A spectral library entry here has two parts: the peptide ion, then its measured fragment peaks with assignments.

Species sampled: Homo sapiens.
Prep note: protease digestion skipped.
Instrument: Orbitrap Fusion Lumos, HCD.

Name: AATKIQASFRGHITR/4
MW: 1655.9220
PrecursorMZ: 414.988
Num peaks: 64
110.071 16 Imm-H
112.087 3 Imm-R-NH3
115.086 23 a2
120.081 14 Imm-F
127.086 2
129.102 80
130.086 3
136.075 7
143.081 8 b2
145.097 3
147.112 1
155.081 3
155.117 1
175.119 16 y1
176.107 3 y4+++
178.262 8
185.128 1
195.112 3 y5+++
196.107 1
197.164 3
212.139 4 int(TK-H2O)
221.128 4
229.154 3
230.150 13 int(TK)
240.134 3
242.149 3 int(IQ)
276.166 4 y2
291.155 2
325.223 3 int(TKI-H2O)
343.233 3 int(TKI)
344.976 22
396.261 3
443.752 4 y7++
456.612 3
465.946 2
466.266 3
466.599 4
471.940 9 y12+++
487.269 12 y8++
505.622 4 y13+++
509.285 2 y4-NH3
522.787 26 y9++
526.306 1 y4
529.632 2
569.299 3
569.796 4
570.293 4
577.812 6 y10-H2O++
578.305 13 y10-NH3++
581.302 3
583.332 7 y5
586.817 65 y10++
621.347 3
625.841 5 b12-H2O++
634.356 4 y11-H2O++
634.849 7 b12++
643.359 100 y11++
648.350 3
698.896 3 y12-NH3++
707.407 16 y12++
757.931 3 y13++
869.471 2 y7-NH3
956.504 4 y8-NH3
1027.542 4 y9-NH3
Chance of being right: 0.99

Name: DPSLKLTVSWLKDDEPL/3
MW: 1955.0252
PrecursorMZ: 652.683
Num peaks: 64
110.071 2
120.080 10
129.102 24
130.065 3
131.070 2
133.086 46
136.075 10
159.091 18 Imm-W
169.133 2
173.128 2
177.112 15
178.258 25
184.073 3
185.092 7 a2
190.051 100
190.060 3
197.128 2
206.025 5
213.087 3 b2
221.138 3
229.154 63 y2
274.118 3
282.108 3 b3-H2O
300.119 6 b3
359.156 3 int(KDD)
395.193 3 b4-H2O
440.770 2
464.336 2
470.188 2
486.319 3
486.739 2
488.198 8 int(KDDE)
531.336 45
531.377 95
553.947 2
601.283 4
635.328 11
636.388 10
654.382 7 b6
664.083 2
666.452 2
686.363 2
698.333 2 y6-H2O
703.877 3
716.347 7 y6
725.899 2
742.404 3 b13++
749.386 2
752.540 2
755.430 6 b7
759.173 2
781.138 3
786.531 2
800.422 3
806.933 3
807.431 8
843.420 2
850.949 3
864.443 3 b15++
874.394 6
893.799 2
941.526 2 b9
942.274 2
1558.940 2
Chance of being right: 0.99